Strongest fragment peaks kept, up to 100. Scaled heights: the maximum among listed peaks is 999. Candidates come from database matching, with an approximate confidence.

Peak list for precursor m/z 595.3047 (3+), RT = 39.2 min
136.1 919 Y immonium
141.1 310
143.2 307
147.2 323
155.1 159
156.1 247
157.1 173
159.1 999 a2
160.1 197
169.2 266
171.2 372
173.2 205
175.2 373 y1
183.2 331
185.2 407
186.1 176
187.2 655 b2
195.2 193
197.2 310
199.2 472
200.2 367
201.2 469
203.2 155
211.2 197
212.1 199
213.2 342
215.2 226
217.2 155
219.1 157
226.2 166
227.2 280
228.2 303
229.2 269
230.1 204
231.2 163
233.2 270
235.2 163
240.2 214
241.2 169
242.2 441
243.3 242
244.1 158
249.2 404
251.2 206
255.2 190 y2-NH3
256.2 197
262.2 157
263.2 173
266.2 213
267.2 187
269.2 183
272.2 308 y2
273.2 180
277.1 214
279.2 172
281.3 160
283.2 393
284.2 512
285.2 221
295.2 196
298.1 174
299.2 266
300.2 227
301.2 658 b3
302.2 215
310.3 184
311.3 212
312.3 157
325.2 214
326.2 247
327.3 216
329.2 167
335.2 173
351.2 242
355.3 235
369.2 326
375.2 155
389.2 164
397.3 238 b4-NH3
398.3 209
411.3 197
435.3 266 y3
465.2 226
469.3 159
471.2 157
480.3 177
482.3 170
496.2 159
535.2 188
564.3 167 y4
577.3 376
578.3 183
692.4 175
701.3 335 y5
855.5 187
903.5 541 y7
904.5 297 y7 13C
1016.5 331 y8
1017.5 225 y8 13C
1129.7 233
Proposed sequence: ADNLAAVLISDHEYPR
Certainty: near certain, 99%
Calculated monoisotopic mass: 1782.8901 Da
Mass error: +1.2 ppm
Intensity explained: 25%
Backbone bonds with an ion: 9 of 15
Protein: Synaptobrevin homolog YKT6 (552555, A0A7M7TG30)
Location: 73-88
Species: Apis mellifera
Precursor neutral mass: 1782.892 Da

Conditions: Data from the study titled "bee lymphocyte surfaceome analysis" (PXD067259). Species of origin: Apis mellifera. Recorded for this sample: material: hemocytes; extract: cell-surface tryptic shaving peptides. The peptides come from proteins digested with trypsin. Spectra from Orbitrap Exploris 240, fragmentation method HCD. Fragments were measured at unit resolution, so match them within 0.5 m/z.